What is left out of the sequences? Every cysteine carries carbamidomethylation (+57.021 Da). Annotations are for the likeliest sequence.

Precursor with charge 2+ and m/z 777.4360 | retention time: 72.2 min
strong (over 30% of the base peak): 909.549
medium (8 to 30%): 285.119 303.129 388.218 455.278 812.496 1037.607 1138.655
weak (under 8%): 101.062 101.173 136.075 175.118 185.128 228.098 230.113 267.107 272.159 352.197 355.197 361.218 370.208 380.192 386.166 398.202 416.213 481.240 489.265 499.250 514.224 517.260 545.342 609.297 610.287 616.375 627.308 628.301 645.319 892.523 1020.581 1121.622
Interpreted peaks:
* 175.118 = y1 +R
* 361.218 = y3 +SV
* 545.342 = y5 +AI
* 616.375 = y6 +A
* 812.496 = y8 +PV
* 909.549 = y9 +P
* 455.278 = y9++
* 1037.607 = y10 +Q
* 1138.655 = y11 +T
* 303.129 = b4
* 416.213 = b5 +I
* 517.260 = b6 +T
* 645.319 = b7 +Q
* 892.523 = y9-NH3
* 1020.581 = y10-NH3
* 1121.622 = y11-NH3
* 228.098 = b3-H2O
* 285.119 = b4-H2O
* 398.202 = b5-H2O
* 499.250 = b6-H2O
* 627.308 = b7-H2O
* 388.218 = a5
* 489.265 = a6
* 185.128 = internal AI
* 230.113 = internal TQ
* 272.159 = internal TGI
Matches:
- GSTGITQPPVAAISVR	99%
Elemental formula: C67H116N20O22
Calculated monoisotopic mass: 1552.8573 Da
Explained intensity: 85%
Backbone bonds with an ion: 9 of 15
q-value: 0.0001
Source protein: Mannosylglycerate hydrolase MGH1-like glycoside hydrolase domain-containing protein (AXG93_203s1060, A0A176VKA5)
Precursor neutral mass: 1552.857 Da

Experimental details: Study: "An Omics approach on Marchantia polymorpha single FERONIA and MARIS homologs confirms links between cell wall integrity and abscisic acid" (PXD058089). The material is from Marchantia polymorpha. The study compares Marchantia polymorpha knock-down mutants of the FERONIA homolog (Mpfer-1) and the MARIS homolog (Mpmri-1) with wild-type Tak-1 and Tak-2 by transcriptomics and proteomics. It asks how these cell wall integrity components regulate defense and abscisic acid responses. Sample conditions: run type: fraction series; material: thallus with rhizoids; pooled conditions: Tak-1, Tak-2, Mpfer-1, Mpmri-1; extract: strong cation exchange fractionation; fraction: SCX fraction 5. The sample was digested using trypsin. Fragment spectra were generated by HCD and measured on Q Exactive Plus.